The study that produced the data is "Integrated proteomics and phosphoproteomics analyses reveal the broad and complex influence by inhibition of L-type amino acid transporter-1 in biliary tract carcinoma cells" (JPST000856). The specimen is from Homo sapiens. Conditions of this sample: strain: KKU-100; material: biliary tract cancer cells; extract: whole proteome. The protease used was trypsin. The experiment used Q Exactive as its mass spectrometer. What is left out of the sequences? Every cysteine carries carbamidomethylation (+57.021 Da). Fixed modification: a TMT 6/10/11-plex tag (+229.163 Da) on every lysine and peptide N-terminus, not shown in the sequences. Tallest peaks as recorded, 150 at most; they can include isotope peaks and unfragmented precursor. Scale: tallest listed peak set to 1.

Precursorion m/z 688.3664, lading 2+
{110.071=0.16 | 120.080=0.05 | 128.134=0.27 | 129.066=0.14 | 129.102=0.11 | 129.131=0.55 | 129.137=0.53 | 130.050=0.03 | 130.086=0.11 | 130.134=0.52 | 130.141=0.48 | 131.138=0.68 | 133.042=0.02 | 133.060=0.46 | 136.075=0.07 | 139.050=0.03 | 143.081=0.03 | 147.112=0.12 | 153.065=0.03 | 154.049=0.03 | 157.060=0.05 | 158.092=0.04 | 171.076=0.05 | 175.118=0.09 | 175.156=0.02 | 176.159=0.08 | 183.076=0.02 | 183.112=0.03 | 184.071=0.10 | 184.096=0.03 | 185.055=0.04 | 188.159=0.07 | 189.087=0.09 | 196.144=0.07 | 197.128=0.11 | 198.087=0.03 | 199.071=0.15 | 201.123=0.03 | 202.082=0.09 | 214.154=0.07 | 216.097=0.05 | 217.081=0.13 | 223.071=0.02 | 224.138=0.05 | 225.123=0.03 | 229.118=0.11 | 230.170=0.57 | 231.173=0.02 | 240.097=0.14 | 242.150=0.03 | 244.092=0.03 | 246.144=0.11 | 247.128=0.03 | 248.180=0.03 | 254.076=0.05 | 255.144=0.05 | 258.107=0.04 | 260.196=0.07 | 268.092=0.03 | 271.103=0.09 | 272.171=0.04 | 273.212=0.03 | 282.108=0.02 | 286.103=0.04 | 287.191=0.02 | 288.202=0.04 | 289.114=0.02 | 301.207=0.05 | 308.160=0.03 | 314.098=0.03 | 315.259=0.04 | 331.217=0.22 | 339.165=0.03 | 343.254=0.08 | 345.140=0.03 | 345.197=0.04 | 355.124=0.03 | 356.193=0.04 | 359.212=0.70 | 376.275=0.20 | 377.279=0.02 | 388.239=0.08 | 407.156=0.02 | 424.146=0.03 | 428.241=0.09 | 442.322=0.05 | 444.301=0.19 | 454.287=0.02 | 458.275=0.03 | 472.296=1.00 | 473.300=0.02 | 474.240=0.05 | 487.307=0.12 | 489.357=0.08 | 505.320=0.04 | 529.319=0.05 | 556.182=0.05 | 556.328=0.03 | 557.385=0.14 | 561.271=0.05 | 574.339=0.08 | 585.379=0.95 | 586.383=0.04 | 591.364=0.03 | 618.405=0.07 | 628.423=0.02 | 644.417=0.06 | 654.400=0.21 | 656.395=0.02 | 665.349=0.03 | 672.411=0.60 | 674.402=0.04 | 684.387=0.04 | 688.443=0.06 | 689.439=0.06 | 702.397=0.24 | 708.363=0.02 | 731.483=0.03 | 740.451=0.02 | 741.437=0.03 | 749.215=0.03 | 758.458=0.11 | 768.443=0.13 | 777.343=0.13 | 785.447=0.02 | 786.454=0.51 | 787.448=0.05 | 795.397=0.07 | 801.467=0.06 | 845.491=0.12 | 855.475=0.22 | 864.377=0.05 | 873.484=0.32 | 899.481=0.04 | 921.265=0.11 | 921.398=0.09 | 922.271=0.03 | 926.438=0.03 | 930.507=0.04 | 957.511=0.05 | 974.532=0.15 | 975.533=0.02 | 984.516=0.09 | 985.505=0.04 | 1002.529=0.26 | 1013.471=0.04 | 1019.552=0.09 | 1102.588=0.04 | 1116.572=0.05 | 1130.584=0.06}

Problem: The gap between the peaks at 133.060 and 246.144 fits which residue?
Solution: The gap amounts to 113.084; the matching residue is leucine or isoleucine (L/I) at residue mass 113.084.

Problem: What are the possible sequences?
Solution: ELLSNSEQLN
Match confidence: almost certain

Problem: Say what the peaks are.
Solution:
ion	m/z
b2	472.296
b3	585.379
b1	359.212
tag reporter	131.138
b4	672.411
tag ion	230.170
tag reporter	129.131
tag reporter	129.137
tag reporter	130.134
b5	786.454
tag reporter	130.141
y1	133.060
b6	873.484
tag reporter	128.134
b7	1002.529
b6-H2O	855.475
a1	331.217
b4-H2O	654.400
a2	444.301
a7	974.532
internal SE-H2O	199.071
a3	557.385
internal EQ-H2O	240.097
b5-H2O	768.443
internal SE	217.081
a6	845.491
a5	758.458
y2	246.144
y2-NH3	229.118
internal SN-H2O	184.071
internal SN	202.082
b7-H2O	984.516
internal SE-CO	189.087
internal SNS-H2O	271.103
internal QL-CO	214.154
a4	644.417
b8	1130.584
b3 isotope	586.383
internal EQ	258.107
y3-H2O	356.193
a8	1102.588
b7-NH3	985.505
internal QL	242.150
internal SEQ	345.140
internal LS	201.123
internal LS-H2O	183.112
a7 isotope	975.533
b2-H2O	454.287
tag ion isotope	231.173
b2 isotope	473.300
internal SNS	289.114

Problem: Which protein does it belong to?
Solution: Interferon-induced protein with tetratricopeptide repeats 3 (IFIT3, O14879), residues 481 to 490.

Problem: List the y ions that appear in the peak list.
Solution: y1 and y2.

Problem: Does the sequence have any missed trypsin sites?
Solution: Missed sites: 0.